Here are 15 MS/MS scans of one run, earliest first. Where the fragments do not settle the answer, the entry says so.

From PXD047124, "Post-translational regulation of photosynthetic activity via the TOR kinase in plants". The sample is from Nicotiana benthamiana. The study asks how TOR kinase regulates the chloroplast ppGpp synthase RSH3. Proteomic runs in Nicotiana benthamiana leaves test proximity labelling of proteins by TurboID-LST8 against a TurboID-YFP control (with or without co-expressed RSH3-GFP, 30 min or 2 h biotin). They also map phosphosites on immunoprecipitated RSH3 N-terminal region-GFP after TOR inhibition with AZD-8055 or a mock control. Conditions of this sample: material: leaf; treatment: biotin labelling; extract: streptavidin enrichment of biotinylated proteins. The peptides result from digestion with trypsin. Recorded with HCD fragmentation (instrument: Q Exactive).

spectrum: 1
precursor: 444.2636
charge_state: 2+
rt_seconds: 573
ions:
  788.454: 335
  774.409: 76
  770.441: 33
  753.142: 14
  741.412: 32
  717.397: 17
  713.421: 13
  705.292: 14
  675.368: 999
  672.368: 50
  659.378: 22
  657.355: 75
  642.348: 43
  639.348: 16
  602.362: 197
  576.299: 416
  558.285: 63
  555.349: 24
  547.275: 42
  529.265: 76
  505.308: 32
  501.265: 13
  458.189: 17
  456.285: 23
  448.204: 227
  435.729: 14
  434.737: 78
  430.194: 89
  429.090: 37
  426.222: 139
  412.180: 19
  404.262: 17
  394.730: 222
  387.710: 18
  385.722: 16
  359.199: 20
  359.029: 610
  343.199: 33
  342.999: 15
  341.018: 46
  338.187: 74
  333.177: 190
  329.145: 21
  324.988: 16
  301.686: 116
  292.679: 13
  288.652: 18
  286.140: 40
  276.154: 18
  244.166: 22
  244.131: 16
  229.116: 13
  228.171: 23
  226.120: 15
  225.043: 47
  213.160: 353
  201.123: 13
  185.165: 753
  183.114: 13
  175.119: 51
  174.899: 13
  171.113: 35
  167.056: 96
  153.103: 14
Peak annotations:
- 276.154: y2
- 333.177: y3
- 448.204: y4
- 576.299: y5
- 288.652: y5^2
- 675.368: y6
- 338.187: y6^2
- 788.454: y7
- 394.730: y7^2
- 213.160: b2
- 555.349: b5
- 741.412: b7
- 430.194: y4-H2O
- 558.285: y5-H2O
- 657.355: y6-H2O
- 770.441: y7-H2O
- 385.722: y7-H2O^2
- 185.165: a2
- 713.421: a7
- 228.171: VK internal
- 244.131: KD internal
- 343.199: VKD internal
- 456.285: LVKD internal
Call: VLVKDGEK 0.99
Modified residues: none; Order taken from the database: none
Probably co-isolated: LGDPTTKR (2+), giving b2 171.113, y1 175.119, b3 286.140, y3 404.262, y4 505.308, y5 602.362, y7 774.409

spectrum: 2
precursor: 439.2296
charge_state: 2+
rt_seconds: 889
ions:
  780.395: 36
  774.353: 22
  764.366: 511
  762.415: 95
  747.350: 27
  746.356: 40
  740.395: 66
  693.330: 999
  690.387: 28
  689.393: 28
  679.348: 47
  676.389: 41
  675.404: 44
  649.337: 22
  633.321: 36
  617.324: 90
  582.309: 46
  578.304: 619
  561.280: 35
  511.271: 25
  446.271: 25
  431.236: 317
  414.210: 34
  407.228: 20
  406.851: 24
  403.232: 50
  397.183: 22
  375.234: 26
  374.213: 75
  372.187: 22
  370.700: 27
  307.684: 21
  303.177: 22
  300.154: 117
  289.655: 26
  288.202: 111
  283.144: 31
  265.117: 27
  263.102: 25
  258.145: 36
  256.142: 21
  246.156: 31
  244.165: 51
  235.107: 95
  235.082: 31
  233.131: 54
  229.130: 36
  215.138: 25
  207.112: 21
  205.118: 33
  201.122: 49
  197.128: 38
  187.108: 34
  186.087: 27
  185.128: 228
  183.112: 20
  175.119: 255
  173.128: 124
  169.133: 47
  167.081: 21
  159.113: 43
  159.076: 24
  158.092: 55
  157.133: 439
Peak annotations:
- 175.119: y1
- 246.156: y2
- 374.213: y3
- 431.236: y4
- 578.304: y5
- 289.655: y5^2
- 693.330: y6
- 764.366: y7
- 185.128: b2
- 300.154: b3
- 158.092: y1-NH3
- 229.130: y2-NH3
- 414.210: y4-NH3
- 561.280: y5-NH3
- 746.356: y7-H2O
- 157.133: a2
- 186.087: GQ internal
- 235.107: DF-CO internal
- 263.102: DF internal
Call: LADFGQAR 0.99
Modified residues: none; Order taken from the database: none

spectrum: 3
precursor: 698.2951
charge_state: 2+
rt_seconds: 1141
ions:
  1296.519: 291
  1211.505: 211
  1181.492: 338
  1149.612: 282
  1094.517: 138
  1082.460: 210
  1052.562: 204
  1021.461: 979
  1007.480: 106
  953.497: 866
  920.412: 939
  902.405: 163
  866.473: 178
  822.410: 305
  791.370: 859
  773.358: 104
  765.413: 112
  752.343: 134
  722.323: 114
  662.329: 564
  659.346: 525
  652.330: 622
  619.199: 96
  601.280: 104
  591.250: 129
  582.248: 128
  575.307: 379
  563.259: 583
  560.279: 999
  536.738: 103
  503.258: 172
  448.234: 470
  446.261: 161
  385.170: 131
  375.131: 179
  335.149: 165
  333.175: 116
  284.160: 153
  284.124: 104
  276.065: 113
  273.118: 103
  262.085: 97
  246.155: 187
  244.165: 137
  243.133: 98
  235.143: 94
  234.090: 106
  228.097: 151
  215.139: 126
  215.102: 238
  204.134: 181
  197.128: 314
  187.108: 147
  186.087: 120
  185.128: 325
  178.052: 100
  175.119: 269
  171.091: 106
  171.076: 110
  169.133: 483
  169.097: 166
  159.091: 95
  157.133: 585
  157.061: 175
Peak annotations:
- 175.119: y1
- 335.149: y2
- 448.234: y3
- 563.259: y4
- 662.329: y5
- 791.370: y6
- 920.412: y7
- 1021.461: y8
- 1181.492: y9
- 591.250: y9^2
- 1296.519: y10
- 215.102: b2
- 375.131: b3
- 773.358: y6-H2O
- 902.405: y7-H2O
- 582.248: y9-H2O^2
- 187.108: a2
Call: VDC[Carbamidomethyl]TEEVDLC[Carbamidomethyl]R 0.99
Modified residues: carbamidomethylation on C3 and carbamidomethylation on C10; Order taken from the database: none

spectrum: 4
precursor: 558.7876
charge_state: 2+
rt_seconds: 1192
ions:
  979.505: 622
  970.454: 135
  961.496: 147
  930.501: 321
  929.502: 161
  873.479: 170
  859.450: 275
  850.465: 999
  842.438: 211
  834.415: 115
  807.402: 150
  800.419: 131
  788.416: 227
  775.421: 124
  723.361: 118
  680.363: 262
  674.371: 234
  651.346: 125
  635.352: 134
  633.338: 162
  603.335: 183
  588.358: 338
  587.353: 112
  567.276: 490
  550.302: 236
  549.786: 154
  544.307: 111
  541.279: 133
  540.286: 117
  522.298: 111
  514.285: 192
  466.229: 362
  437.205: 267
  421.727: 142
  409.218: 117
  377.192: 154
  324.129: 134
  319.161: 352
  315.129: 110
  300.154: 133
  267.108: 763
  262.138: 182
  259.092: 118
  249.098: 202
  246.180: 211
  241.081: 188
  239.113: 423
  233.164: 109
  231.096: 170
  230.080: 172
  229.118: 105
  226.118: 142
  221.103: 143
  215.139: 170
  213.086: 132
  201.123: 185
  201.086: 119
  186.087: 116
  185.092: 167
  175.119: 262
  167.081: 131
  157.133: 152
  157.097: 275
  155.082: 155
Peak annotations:
- 262.138: y2
- 319.161: y3
- 466.229: y4
- 567.276: y5
- 680.363: y6
- 850.465: y8
- 979.505: y9
- 267.108: b2
- 324.129: b3
- 550.302: b5
- 651.346: b6
- 970.454: b9
- 961.496: y9-H2O
- 249.098: b2-H2O
- 633.338: b6-H2O
- 239.113: a2
- 549.786: parent-H2O^2
- 215.139: IT internal
- 300.154: EGL internal
Call: HEGLITFGDK 0.99
Modified residues: none; Order taken from the database: none

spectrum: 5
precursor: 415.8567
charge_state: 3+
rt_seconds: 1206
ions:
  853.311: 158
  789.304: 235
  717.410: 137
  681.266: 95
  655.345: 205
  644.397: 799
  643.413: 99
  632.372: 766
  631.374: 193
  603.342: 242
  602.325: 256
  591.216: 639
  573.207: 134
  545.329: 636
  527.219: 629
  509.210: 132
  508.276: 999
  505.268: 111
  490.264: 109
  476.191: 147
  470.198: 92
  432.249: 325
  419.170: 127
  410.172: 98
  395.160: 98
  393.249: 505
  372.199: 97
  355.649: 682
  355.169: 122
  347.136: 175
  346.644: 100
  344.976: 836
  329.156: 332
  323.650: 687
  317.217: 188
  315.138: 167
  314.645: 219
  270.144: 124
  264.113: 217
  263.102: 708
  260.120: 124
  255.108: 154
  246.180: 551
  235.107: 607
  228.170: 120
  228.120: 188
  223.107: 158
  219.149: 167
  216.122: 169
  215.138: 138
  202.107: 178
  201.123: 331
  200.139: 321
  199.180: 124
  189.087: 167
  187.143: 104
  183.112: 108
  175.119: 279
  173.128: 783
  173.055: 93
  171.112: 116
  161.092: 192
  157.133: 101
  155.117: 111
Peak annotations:
- 246.180: y2
- 393.249: y3
- 508.276: y4
- 655.345: y5
- 173.055: b2
- 329.156: b3
- 476.191: b4
- 591.216: b5
- 853.311: b7
- 228.170: y2-H2O
- 490.264: y4-H2O
- 527.219: b5-CH4SO
- 573.207: b5-H2O
- 410.172: FDF internal
- 419.170: DRM[Oxidation] internal
Call: GDRM[Oxidation]DFDFVK 0.99
Modified residues: oxidation on M4; Order taken from the database: G1-D2, V9-K10

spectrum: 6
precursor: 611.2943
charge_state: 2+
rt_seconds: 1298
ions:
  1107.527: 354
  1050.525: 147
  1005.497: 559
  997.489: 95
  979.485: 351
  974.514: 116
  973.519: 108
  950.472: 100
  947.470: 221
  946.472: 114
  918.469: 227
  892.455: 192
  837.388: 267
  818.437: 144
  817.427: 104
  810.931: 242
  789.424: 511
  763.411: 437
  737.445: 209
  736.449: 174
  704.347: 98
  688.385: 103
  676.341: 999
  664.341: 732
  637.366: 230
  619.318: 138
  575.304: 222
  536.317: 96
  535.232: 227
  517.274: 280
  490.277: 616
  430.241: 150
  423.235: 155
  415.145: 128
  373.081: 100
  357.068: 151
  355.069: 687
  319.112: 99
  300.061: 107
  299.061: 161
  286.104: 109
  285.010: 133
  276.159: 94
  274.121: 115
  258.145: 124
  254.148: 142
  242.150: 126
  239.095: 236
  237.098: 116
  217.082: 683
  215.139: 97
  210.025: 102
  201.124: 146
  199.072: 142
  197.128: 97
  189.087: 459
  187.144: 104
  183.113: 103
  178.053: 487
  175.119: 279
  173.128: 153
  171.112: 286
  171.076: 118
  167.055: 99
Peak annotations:
- 175.119: y1
- 490.277: y4
- 619.318: y5
- 676.341: y6
- 789.424: y7
- 918.469: y8
- 1005.497: y9
- 217.082: b2
- 199.072: b2-H2O
- 286.104: b3-H2O
- 415.145: b4-H2O
- 189.087: a2
Call: SESELGEPFAR 0.90
Modified residues: none; Order taken from the database: S1-E2, P8-A10

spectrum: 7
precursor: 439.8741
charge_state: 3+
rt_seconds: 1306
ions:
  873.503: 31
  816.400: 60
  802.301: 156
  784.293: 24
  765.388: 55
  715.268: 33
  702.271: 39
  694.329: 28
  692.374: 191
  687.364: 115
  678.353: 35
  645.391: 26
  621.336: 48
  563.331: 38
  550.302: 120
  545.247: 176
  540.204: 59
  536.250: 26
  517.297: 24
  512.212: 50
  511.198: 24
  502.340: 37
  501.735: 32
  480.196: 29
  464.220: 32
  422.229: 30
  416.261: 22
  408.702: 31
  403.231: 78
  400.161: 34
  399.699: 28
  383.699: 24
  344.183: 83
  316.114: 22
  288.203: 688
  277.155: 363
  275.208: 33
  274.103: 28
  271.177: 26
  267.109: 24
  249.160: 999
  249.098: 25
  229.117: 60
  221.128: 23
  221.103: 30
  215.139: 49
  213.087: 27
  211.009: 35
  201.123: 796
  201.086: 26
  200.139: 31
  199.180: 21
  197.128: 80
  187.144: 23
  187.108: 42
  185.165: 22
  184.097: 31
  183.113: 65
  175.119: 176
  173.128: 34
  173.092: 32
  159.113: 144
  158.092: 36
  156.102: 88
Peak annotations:
- 175.119: y1
- 288.203: y2
- 403.231: y3
- 550.302: y4
- 687.364: y5
- 344.183: y5^2
- 816.400: y6
- 408.702: y6^2
- 501.735: y8^2
- 545.247: y9^2
- 229.117: b2
- 158.092: y1-NH3
- 271.177: y2-NH3
- 399.699: y6-H2O^2
- 464.220: y7-H2O^2
- 536.250: y9-H2O^2
- 201.123: a2
- 249.098: EH-H2O internal
- 267.109: EH internal
- 274.103: SGE internal
- 316.114: GEE internal
- 400.161: HFD internal
Call: DISGEEHFDIR 0.99
Modified residues: none; Order taken from the database: D1-I2, G4-E5
Probably co-isolated: ISDFGLAR (2+), giving y4 416.261, y5 563.331, y6 678.353, y7 765.388

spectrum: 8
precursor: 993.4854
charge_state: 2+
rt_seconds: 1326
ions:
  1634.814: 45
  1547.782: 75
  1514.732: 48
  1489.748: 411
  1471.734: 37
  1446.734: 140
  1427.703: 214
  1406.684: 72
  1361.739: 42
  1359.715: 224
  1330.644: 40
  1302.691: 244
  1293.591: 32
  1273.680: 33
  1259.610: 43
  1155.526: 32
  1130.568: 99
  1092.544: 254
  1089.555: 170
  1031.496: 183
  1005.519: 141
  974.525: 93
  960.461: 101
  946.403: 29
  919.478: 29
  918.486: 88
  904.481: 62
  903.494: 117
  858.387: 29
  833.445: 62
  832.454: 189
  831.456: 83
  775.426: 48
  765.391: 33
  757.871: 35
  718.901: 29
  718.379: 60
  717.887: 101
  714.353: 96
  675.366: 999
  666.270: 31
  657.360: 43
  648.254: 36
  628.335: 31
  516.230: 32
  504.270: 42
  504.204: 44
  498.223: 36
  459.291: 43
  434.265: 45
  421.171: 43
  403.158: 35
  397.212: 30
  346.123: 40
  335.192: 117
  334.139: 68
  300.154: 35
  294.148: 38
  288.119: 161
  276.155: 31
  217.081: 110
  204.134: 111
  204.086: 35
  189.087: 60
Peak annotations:
- 335.192: y3
- 434.265: y4
- 675.366: y7
- 831.456: y9
- 918.486: y10
- 1005.519: y11
- 1092.544: y12
- 1302.691: y14
- 1359.715: y15
- 1446.734: y16
- 1547.782: y17
- 1634.814: y18
- 189.087: b2
- 1155.526: b12
- 504.270: y5-NH3
- 657.360: y7-H2O
- 765.391: y17-H2O^2
- 334.139: b3-H2O
- 421.171: b4-H2O
- 666.270: b7-H2O
- 1293.591: b14-H2O
Call: TSYSTSGPISSSGVPGSVSTK 0.99
Modified residues: none; Order taken from the database: T1-S2, P8-I9, G13-V14, P15-S17, S19-K21

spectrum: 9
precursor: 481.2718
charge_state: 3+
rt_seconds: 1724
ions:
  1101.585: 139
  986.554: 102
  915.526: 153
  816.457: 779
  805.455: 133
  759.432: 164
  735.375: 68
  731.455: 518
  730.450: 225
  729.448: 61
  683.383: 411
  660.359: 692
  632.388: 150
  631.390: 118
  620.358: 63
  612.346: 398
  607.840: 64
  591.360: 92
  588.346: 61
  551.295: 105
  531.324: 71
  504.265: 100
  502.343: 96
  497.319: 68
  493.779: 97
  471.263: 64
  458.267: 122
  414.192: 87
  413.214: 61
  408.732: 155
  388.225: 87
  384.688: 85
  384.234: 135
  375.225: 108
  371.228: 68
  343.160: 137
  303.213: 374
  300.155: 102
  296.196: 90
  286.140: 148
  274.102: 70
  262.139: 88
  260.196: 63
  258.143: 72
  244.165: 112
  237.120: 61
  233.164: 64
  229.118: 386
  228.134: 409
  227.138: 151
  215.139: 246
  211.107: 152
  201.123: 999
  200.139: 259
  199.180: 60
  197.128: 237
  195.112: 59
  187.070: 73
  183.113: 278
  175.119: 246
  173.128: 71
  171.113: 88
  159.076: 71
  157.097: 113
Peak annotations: -
Call: unassigned

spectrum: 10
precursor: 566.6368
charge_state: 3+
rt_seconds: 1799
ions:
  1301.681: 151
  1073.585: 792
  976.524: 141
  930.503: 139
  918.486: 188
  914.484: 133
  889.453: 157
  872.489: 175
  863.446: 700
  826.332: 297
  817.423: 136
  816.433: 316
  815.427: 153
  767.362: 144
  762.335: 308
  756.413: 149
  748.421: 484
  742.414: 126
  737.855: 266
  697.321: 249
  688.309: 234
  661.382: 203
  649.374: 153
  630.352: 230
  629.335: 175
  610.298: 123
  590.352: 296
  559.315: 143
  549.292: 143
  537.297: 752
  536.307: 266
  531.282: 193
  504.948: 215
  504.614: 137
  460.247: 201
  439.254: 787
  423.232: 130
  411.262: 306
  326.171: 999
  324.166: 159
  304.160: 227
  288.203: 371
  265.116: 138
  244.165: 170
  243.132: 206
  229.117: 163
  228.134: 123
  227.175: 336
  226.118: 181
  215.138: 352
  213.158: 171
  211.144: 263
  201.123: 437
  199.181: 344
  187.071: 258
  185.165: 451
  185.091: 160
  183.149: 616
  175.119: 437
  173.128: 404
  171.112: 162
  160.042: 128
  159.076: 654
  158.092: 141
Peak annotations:
- 590.352: y5
- 661.382: y6
- 748.421: y7
- 863.446: y8
- 976.524: y9
- 1073.585: y10
- 537.297: y10^2
- 1301.681: y12
- 756.413: y14^2
- 504.614: y14^3
- 187.071: b2
- 159.076: a2
- 326.171: PID internal
- 439.254: PIDI internal
- 536.307: PIDIP internal
- 504.948: y14^3 iso1
Call: DAPIDIPLDSASDLKK 0.99
Modified residues: none; Order taken from the database: D1-A2, P3-I4, D5-I6, S12-K16

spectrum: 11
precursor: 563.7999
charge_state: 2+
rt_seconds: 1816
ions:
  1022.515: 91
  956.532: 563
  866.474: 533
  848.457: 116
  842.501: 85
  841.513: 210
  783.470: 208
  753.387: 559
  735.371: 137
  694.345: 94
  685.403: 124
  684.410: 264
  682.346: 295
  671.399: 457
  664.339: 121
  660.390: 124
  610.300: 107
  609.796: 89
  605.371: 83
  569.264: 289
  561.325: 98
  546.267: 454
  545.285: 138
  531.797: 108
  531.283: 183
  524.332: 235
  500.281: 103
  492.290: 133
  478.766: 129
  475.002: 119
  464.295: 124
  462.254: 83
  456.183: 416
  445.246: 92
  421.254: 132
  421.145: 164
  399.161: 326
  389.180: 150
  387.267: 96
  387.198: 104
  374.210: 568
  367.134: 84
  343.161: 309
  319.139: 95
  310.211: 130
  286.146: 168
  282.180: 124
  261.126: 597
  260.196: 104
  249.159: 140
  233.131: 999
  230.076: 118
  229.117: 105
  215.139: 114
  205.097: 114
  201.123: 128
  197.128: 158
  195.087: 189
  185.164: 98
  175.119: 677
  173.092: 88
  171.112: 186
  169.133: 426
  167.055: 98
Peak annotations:
- 399.161: y4
- 456.183: y5
- 569.264: y6
- 682.346: y7
- 753.387: y8
- 866.474: y9
- 261.126: b2
- 374.210: b3
- 445.246: b4
- 664.339: y7-H2O
- 735.371: y8-H2O
- 848.457: y9-H2O
- 197.128: b2-CH4SO
- 310.211: b3-CH4SO
- 233.131: a2
- 531.797: parent-CH4SO^2
- 367.134: GHGD internal
- 421.254: LIGH internal
Call: M[Oxidation]LLALIGHGDA 0.99
Modified residues: oxidation on M1; Order taken from the database: M1-L2, H8-A11
Probably co-isolated: NDLVLALPDR (2+), giving y1 175.119, b2 230.076, b3 343.161, y3 387.198, y4 500.281, y7 783.470

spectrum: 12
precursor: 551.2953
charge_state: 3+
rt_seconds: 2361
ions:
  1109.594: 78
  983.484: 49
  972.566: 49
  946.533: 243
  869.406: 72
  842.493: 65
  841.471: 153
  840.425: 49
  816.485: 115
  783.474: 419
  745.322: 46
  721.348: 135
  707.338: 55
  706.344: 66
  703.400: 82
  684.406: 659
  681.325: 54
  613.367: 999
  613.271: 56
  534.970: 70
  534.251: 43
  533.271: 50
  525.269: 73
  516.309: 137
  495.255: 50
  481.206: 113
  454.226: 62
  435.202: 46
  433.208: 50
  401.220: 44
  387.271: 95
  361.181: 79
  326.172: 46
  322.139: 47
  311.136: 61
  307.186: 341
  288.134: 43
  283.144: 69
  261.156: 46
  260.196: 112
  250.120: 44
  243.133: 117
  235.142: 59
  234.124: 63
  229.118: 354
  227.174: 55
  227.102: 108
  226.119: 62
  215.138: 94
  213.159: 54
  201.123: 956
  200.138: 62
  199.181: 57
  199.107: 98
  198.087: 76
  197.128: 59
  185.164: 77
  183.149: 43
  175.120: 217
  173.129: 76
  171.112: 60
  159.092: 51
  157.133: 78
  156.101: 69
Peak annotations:
- 175.120: y1
- 387.271: y3
- 516.309: y4
- 613.367: y5
- 307.186: y5^2
- 684.406: y6
- 783.474: y7
- 946.533: y8
- 1109.594: y9
- 229.118: b2
- 706.344: b7
- 869.406: b8
- 454.226: b5-H2O
- 525.269: b6-H2O
- 201.123: a2
- 171.112: VA internal
- 185.164: IV-CO internal
- 199.107: PE-CO internal
- 213.159: IV internal
- 227.102: PE internal
- 322.139: SAY internal
- 326.172: PEV internal
Call: DIVGSAYYVAPEVLR 0.95; DLVGSAYYVAPEVLR 0.05
Leucine and isoleucine cannot be told apart here.
Modified residues: none; Order taken from the database: D1-I2, V3-A6, V13-L14

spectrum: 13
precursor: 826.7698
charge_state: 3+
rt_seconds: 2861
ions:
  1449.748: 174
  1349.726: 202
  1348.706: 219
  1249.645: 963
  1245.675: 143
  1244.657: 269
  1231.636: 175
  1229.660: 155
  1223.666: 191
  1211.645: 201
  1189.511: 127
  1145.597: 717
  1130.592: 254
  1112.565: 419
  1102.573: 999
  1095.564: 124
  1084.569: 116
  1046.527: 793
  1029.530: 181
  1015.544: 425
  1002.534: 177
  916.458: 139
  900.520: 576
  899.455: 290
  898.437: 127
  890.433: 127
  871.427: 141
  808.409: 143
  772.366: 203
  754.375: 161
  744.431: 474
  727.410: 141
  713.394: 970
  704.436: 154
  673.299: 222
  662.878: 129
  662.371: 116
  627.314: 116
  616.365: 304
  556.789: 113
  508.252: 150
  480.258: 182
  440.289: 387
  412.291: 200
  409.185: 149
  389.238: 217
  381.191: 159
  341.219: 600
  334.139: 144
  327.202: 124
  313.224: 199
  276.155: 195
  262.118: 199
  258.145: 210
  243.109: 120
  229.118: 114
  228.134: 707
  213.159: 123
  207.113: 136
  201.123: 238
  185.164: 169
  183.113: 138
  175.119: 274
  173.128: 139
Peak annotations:
- 276.155: y2
- 389.238: y3
- 616.365: y5
- 744.431: y6
- 900.520: y8
- 1015.544: y9
- 1102.573: y10
- 1249.645: y11
- 1348.706: y12
- 1449.748: y13
- 228.134: b3
- 341.219: b4
- 440.289: b5
- 916.458: b11
- 1029.530: b12
- 1130.592: b13
- 1229.660: b14
- 258.145: y2-H2O
- 727.410: y6-NH3
- 1084.569: y10-H2O
- 1231.636: y11-H2O
- 898.437: b11-H2O
- 1112.565: b13-H2O
- 1211.645: b14-H2O
- 313.224: a4
- 412.291: a5
- 173.128: TV-CO internal
- 183.113: TV-H2O internal
- 185.164: VL-CO internal
- 201.123: TV internal
- 213.159: VL internal
- 243.109: QN internal
Call: AGVLVGTGM[Oxidation]GGLTVFSDGVQNLIEK 0.99
Modified residues: oxidation on M9; Order taken from the database: A1-V3, G6-G11, G18-V19, N21-L22, E24-K25

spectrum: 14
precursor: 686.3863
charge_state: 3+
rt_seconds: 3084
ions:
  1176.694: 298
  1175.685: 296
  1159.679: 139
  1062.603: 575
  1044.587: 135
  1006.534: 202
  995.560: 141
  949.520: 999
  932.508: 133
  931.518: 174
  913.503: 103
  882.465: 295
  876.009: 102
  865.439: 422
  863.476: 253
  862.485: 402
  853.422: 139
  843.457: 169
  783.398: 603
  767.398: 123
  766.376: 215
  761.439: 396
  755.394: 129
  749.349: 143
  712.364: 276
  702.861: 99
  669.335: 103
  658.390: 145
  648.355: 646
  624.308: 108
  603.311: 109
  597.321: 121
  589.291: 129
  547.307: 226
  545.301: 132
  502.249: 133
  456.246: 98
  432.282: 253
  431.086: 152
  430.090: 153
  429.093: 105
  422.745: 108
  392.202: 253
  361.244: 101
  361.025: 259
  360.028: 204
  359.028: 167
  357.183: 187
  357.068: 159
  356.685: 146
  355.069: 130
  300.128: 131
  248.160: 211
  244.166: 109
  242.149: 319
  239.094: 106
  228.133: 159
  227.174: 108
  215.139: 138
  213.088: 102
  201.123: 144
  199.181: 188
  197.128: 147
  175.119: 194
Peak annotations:
- 248.160: y2
- 361.244: y3
- 432.282: y4
- 547.307: y5
- 648.355: y6
- 761.439: y7
- 862.485: y8
- 949.520: y9
- 1062.603: y10
- 1175.685: y11
- 242.149: b2
- 712.364: b6
- 783.398: b7
- 882.465: b8
- 422.745: y8-H2O^2
- 1044.587: y10-H2O
- 766.376: b7-NH3
- 865.439: b8-NH3
- 197.128: TL-H2O internal
- 199.181: II-CO internal
- 201.123: IS internal
- 215.139: TL internal
- 227.174: II internal
- 228.133: LN internal
- 300.128: NNA internal
- 1176.694: y11 iso1
Call: LQELNNAVIISTLTDALTK 0.99
Modified residues: none; Order taken from the database: L1-Q2, E3-N6, T18-K19

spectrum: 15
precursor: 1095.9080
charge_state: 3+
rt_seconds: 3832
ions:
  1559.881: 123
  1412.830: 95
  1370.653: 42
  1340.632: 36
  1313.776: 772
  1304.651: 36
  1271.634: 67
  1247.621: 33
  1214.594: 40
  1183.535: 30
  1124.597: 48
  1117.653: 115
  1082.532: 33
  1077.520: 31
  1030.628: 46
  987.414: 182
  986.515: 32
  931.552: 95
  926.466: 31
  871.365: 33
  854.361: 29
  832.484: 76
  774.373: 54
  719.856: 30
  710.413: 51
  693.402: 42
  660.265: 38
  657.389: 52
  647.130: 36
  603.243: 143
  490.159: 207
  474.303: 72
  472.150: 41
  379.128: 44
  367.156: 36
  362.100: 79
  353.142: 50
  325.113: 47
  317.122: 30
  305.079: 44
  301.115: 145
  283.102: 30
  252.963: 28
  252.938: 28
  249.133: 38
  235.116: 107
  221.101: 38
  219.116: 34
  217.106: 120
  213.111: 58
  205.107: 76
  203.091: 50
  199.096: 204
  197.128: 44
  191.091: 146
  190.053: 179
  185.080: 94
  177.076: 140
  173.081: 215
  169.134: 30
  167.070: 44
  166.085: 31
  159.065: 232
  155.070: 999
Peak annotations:
- 474.303: y4
- 832.484: y8
- 931.552: y9
- 1030.628: y10
- 1117.653: y11
- 1313.776: y13
- 657.389: y13^2
- 1412.830: y14
- 1559.881: y15
- 190.053: b1
- 305.079: b2
- 362.100: b3
- 490.159: b4
- 603.243: b5
- 660.265: b6
- 987.414: b10
- 472.150: b4-H2O
- 301.115: DGQ internal
Call: [Acetyl]-M[Oxidation]DGQIGGGNVLVLAEDVM[Oxidation]VPVSVVSSAISIVR 0.90
Modified residues: acetylation on the N-terminus, oxidation on M1 and oxidation on M18; Order taken from the database: G7-V10, L11-V17, P20-V21, S25-I28, S29-R32